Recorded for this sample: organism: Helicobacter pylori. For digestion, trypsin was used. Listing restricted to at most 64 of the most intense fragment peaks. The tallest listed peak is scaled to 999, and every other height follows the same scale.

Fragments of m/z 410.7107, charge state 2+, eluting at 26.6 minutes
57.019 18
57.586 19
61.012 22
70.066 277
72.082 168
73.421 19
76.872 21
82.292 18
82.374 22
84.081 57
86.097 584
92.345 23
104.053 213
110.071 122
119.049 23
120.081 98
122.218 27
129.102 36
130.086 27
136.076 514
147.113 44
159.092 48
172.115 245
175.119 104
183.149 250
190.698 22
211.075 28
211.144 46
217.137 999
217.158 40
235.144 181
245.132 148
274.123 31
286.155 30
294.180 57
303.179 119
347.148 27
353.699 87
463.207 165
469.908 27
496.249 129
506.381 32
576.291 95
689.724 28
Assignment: MLLC[Carbamidomethyl]AGR
Confidence in the match: 90%
PTMs: carbamidomethylation on C4
Theoretical neutral mass: 819.4095 Da
Precursor mass error: -3.2 ppm
Backbone bonds with an ion: 4 of 6
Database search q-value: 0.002
Order taken from the database: M1-L2, A5-G6
Ion assignments:
217.137  a(2)
86.097  imm L/I
104.053  imm M
463.207  y(4)
245.132  b(2)
303.179  y(3)
175.119  y(1)
576.291  y(5)
274.123  internal LC[Carbamidomethyl]